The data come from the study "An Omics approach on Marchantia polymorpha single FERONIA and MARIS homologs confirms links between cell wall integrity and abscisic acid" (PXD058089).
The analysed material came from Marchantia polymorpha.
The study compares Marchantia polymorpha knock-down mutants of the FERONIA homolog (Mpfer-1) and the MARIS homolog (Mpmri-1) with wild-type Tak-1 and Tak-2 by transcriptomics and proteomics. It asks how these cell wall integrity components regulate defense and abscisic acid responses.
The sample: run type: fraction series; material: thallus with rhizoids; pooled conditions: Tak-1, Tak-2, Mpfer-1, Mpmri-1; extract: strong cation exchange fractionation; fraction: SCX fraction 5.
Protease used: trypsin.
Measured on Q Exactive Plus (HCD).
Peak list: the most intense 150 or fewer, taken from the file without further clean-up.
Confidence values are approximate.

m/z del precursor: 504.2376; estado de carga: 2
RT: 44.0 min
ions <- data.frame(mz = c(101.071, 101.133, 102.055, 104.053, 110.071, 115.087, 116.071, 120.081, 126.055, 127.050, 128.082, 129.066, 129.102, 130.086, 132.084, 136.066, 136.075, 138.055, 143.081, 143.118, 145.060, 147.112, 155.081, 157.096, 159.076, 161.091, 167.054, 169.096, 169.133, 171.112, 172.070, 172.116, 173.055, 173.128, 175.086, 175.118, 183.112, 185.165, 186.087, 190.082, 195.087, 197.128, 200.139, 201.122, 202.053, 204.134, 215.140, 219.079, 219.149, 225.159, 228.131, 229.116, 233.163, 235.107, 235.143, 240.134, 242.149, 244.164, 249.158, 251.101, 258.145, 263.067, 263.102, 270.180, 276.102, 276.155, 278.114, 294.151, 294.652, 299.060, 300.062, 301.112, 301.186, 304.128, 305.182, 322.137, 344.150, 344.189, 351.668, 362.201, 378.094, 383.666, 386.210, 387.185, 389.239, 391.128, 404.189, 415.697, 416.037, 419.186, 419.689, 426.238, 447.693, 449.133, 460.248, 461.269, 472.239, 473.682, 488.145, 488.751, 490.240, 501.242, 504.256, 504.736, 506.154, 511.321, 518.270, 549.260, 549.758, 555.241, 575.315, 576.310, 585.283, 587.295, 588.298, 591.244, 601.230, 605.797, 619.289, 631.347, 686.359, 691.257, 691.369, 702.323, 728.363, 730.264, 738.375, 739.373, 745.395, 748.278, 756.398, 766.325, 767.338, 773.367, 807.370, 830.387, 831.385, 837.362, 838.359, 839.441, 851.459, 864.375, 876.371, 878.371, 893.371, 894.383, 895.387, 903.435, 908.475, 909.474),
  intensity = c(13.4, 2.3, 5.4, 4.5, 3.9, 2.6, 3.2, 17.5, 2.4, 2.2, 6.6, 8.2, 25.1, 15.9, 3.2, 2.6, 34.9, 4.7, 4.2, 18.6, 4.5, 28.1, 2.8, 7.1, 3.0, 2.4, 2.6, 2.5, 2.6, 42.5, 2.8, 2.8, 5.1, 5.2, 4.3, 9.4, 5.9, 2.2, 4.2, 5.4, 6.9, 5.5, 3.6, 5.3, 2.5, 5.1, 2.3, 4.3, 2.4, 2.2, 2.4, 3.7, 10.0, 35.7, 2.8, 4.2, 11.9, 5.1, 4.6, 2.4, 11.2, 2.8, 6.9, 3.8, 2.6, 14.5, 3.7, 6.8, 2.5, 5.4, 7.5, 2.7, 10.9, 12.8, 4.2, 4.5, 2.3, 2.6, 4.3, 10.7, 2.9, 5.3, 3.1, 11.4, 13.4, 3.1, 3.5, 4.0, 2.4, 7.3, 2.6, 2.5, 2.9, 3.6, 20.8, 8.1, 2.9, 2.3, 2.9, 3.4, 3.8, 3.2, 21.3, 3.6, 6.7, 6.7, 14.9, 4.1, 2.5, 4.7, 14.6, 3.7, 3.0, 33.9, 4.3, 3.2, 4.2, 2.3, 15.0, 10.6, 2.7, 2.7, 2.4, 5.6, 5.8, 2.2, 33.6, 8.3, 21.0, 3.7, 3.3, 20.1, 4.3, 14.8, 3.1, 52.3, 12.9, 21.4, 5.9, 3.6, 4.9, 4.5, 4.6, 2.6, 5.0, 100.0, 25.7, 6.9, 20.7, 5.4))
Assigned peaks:
* 147.112 = y1
* 276.155 = y2
* 389.239 = y3
* 619.289 = y5
* 766.325 = y6
* 383.666 = y6^2
* 837.362 = y7
* 419.186 = y7^2
* 894.383 = y8
* 447.693 = y8^2
* 171.112 = b2
* 242.149 = b3
* 129.102 = y1-18
* 130.086 = y1-17
* 258.145 = y2-18
* 702.323 = y6-64
* 351.668 = y6-64^2
* 773.367 = y7-64
* 387.185 = y7-64^2
* 830.387 = y8-64
* 876.371 = y8-18
* 415.697 = y8-64^2
* 555.241 = b6-64
* 601.230 = b6-18
* 143.118 = a2
* 472.239 = p-64^2
* 276.102 = int GAM(+15.99)
* 378.094 = int M(+15.99)DD
* 391.128 = int GAM(+15.99)D
* 449.133 = int AM(+15.99)DD
* 102.055 = imm(E)
* 104.053 = imm(M)
* 172.116 = b2 13C
* 419.689 = y7^2 13C
* 831.385 = y8-64 13C
* 838.359 = y7 13C
* 895.387 = y8 13C
Sequence: IGAM(+15.99)DDIEK
How sure: 0.99
PTMs: oxidation on M4; Molecular formula: C41H70N10O17S; Monoisotopic mass: 1006.4641 Da; Error: -3.4 ppm; Intensity explained: 42%; Backbone bonds with an ion: 7 of 8; Species: Marchantia polymorpha; Precursor neutral mass: 1006.461 Da; Residues whose order the peaks leave open: none